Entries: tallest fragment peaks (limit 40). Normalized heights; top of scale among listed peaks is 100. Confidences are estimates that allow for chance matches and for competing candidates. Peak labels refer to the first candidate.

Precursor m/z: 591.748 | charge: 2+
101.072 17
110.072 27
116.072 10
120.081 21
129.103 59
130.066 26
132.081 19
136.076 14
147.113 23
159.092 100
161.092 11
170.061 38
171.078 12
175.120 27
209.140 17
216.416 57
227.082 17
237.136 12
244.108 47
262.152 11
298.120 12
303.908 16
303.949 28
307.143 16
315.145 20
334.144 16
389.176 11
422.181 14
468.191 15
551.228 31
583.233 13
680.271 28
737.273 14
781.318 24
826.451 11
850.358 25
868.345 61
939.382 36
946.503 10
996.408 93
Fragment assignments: y1 at 175.12 | y2 at 262.15 | y3 at 422.18 | y4 at 551.23 | y5 at 680.27 | y6 at 781.32 | y7 at 868.35 | y8 at 939.38 | y9 at 996.41 | b2 at 244.11 | b3 at 315.15 | prec-NH3++ at 583.23 | Imm-W at 159.09
Rank 1: WGASTEEC(cam)SR, probability 99%
Formula: C47H71N15O19S; Monoisotopic mass: 1181.4771 Da; Matched intensity: 48%; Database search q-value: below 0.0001; Neutral mass: 1181.481 Da

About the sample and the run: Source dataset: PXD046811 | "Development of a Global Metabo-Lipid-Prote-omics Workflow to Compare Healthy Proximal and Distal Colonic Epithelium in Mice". The sample was sourced from Mus musculus. Recorded for this sample: genotype: wild type; health: healthy. Digestion was done with trypsin. The spectra come from Q Exactive HF-X, and fragmentation was by HCD.